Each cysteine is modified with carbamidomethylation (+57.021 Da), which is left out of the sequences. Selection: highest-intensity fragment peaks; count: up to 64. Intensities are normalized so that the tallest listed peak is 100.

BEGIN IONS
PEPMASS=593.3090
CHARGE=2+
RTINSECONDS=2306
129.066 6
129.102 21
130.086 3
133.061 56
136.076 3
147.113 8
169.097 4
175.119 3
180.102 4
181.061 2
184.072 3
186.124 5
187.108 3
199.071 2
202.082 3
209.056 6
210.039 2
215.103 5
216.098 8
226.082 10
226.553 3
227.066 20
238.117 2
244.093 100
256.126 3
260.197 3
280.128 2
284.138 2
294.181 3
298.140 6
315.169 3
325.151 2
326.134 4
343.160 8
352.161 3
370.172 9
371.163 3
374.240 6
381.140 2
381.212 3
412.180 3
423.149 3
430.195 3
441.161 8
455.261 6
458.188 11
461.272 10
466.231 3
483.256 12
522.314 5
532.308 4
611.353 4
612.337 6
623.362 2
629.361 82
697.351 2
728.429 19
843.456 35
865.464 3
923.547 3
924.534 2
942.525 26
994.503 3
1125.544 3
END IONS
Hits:
- DQVDVPASNLK (confidence 0.99)
Modified residues: none | Bonds covered: 9 of 10 | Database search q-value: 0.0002 | Measured neutral mass: 1184.603 Da
Peak annotations:
y1: 147.113
y2: 260.197
y3: 374.240
y4: 461.272
y5: 532.308
y6: 629.361
y7: 728.429
y8: 843.456
y9: 942.525
b2: 244.093
b3: 343.160
b4: 458.188
y1-H2O: 129.102
y1-NH3: 130.086
y6-H2O: 611.353
y6-NH3: 612.337
b2-H2O: 226.082
b2-NH3: 227.066
b3-H2O: 325.151
b3-NH3: 326.134
b4-NH3: 441.161
a2: 216.098
a3: 315.169
a4: 430.195
int. PA: 169.097
int. SN-H2O: 184.072
int. VD-CO: 187.108
int. SN: 202.082
int. VD: 215.103
int. PASN: 370.172
int. PASNL: 483.256
Likely also present: GKVSPWMEGGQTPLHR/3 at m/z 593.97, with y1 175.119, b2 186.124, y4 522.314, y5 623.362, y8 865.464, y9 994.503, y10 1125.544

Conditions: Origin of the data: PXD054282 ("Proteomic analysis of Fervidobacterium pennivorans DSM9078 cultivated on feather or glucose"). Sampled organism(s): Fervidobacterium pennivorans DSM 9078. Conditions of this sample: strain: DSM 9078; genome: CP003260. The protein sample was treated with trypsin for digestion. Measured on Orbitrap Exploris 480.